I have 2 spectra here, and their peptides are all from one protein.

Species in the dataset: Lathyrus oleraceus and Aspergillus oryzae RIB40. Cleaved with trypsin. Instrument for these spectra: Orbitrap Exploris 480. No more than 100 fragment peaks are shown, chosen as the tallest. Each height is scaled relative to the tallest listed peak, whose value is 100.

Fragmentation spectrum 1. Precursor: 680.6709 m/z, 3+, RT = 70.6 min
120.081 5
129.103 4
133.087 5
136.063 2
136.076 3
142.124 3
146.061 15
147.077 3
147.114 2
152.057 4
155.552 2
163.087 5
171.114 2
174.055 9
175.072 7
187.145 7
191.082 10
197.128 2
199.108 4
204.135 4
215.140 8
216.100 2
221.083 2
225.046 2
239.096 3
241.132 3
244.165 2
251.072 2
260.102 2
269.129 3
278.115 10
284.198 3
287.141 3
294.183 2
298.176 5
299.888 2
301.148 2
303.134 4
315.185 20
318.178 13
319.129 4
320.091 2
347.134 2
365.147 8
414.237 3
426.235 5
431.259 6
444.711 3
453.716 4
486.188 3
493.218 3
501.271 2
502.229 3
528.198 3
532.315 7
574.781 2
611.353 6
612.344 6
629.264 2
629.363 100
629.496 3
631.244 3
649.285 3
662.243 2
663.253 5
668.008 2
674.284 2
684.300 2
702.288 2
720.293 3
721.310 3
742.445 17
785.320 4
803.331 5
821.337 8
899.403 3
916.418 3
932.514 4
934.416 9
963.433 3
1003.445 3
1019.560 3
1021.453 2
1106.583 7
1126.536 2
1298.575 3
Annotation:
y_1	147.114
y_2	204.135
y_3	318.178
y_4	431.259
y_5	532.315
y_6	629.363
y_6 2+	315.185
y_7	742.445
y_8	932.514
y_9	1019.560
y_10	1106.583
b_2	215.140
b_6	649.285
b_8	821.337
b_9	934.416
b_10	1021.453
b_12	1298.575
y_1-H2O	129.103
y_3-NH3	301.148
y_4-NH3	414.237
y_6-H2O	611.353
y_6-NH3	612.344
y_9-H2O 2+	501.271
b_2-H2O	197.128
b_3-H2O	298.176
b_8-H2O	803.331
b_9-H2O	916.418
b_10-H2O	1003.445
a_2	187.145
int. SS-CO	147.077
int. GI	171.114
int. SS	175.072
int. PT	199.108
int. SW(+3.99)-H2O	260.102
int. SW(+3.99)	278.115
int. M(+15.99)DG	320.091
int. SSW(+3.99)-H2O	347.134
int. SSW(+3.99)	365.147
int. PTIN	426.235
Best hit: ITTADM(+15.99)DGISSW(+3.99)LPTINGK (90%)

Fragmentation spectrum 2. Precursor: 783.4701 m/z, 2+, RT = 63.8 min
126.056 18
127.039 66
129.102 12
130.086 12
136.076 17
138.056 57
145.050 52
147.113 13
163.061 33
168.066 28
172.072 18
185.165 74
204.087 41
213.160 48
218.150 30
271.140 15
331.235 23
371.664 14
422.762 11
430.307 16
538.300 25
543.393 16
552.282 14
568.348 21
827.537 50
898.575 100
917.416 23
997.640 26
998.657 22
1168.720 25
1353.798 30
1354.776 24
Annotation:
y_1	147.113
y_2	218.150
y_3	331.235
y_4	430.307
y_5	543.393
y_8	827.537
y_9	898.575
y_10	997.640
y_12	1168.720
y_14	1353.798
b_2	213.160
y_1-H2O	129.102
y_1-NH3	130.086
b_6-NH3	552.282
a_2	185.165
int. NG	172.072
int. GNV	271.140
Best hit: VIANGNVAGNILVIAK (99%)

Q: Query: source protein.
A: DNA, SC005 (AO090005001484, Q2UPW2, Aspergillus oryzae).

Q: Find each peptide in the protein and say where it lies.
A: VIANGNVAGNILVIAK (21-36), ITTADMDGISSWLPTINGK (276-294).

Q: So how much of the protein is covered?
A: Sequence coverage: 35/685 residues, 5%.